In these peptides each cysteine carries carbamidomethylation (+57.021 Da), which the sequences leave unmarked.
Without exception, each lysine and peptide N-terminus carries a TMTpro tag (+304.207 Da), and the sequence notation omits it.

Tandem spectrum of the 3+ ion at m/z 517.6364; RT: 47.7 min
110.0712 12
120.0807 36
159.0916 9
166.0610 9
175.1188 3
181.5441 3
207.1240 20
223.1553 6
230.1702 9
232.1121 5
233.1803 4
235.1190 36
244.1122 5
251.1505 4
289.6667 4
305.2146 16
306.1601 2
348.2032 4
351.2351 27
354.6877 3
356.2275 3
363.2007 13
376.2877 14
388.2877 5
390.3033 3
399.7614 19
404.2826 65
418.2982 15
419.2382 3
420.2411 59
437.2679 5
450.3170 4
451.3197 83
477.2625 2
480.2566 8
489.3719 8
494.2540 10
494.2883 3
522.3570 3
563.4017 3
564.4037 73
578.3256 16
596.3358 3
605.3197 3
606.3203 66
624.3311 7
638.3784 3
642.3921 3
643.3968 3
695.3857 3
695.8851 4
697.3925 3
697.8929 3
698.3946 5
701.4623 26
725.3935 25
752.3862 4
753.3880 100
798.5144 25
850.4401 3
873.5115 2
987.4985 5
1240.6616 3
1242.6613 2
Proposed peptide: DWFPHIK
Estimated confidence: 99%
Molecular formula: C63[13C]14H113N13[15N]4O16 | Monoisotopic mass: 1549.8902 Da | Precursor mass error: -1.8 ppm | Bonds covered: 6 of 6 | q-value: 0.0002 | Protein match: Disco interacting protein 2 homolog C (Dip2c, E9PWR4) | Taxon: Mus musculus | Neutral mass: 1549.887 Da | Order not shown by the fragments: none
Fragment assignments:
- H immonium, 110.07
- F immonium, 120.08
- W immonium, 159.09
- internal-PH-CO, 207.12
- internal-HI-CO, 223.16
- internal-PH, 235.12
- internal-HI, 251.15
- whole tag, 305.21
- internal-PHI, 348.20
- y3(2+), 351.24
- y4(2+), 399.76
- b1, 420.24
- y1, 451.32
- b5(2+), 494.25
- y2, 564.40
- a2, 578.33
- b2, 606.32
- y3, 701.46
- a3, 725.39
- b3, 753.39
- y4, 798.51
- b4, 850.44
- b5, 987.50

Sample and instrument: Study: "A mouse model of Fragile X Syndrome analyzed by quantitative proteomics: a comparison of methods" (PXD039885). Sample from Mus musculus. Sample details: material: cerebellum; tmt mix: wild type and Fmr1 knockout. Proteins were digested with trypsin. These are HCD spectra acquired on Orbitrap Eclipse.